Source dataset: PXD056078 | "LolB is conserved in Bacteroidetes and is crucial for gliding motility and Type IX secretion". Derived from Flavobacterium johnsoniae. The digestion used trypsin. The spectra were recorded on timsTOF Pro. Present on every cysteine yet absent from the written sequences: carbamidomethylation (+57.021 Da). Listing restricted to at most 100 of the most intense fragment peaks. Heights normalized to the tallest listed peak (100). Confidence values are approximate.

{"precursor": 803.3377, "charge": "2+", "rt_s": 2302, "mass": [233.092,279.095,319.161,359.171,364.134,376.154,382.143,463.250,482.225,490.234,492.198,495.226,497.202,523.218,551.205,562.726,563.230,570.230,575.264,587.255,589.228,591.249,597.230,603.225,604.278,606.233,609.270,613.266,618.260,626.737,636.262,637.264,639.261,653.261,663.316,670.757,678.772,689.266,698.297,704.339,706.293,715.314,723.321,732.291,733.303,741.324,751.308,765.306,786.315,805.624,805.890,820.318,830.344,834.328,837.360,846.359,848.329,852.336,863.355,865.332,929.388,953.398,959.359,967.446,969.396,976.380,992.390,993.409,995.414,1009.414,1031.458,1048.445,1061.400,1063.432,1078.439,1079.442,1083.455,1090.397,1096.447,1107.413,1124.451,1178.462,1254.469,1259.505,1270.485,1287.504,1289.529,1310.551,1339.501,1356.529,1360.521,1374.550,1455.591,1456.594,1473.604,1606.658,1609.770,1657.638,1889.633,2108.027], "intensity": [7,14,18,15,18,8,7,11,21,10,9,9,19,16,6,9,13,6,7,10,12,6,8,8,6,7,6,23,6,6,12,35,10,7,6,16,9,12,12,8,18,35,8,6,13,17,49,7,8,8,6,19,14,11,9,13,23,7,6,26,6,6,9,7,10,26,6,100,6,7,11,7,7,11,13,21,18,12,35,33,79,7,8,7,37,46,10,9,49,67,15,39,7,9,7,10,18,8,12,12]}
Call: YDPFNNNQMYSVN
Match probability: 99%
Other contenders: -
Modified residues: none; Elemental formula: C70H96N18O24S; Theoretical neutral mass: 1604.6566 Da; Precursor mass error: +2.7 ppm; Explained intensity: 58%; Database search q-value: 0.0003; Observed mass: 1604.661 Da
Ion assignments: 319.161 (y3); 482.225 (y4); 613.266 (y5); 741.324 (y6); 969.396 (y8); 1083.455 (y9); 279.095 (b2); 376.154 (b3); 523.218 (b4); 637.264 (b5); 751.308 (b6); 865.332 (b7); 993.409 (b8); 1124.451 (b9); 1287.504 (b10); 1374.550 (b11); 1473.604 (b12); 723.321 (y6-H2O); 837.360 (y7-H2O); 1310.551 (y11-NH3); 733.303 (b6-H2O); 848.329 (b7-NH3); 976.380 (b8-NH3); 1107.413 (b9-NH3); 1270.485 (b10-NH3); 1356.529 (b11-H2O); 1455.591 (b12-H2O); 1456.594 (b12-NH3); 495.226 (a4); 609.270 (a5); 1096.447 (a9); 359.171 (int(PFN)); 364.134 (int(MYS-H2O)); 382.143 (int(MYS)); 587.255 (int(PFNNN)); 715.314 (int(PFNNNQ))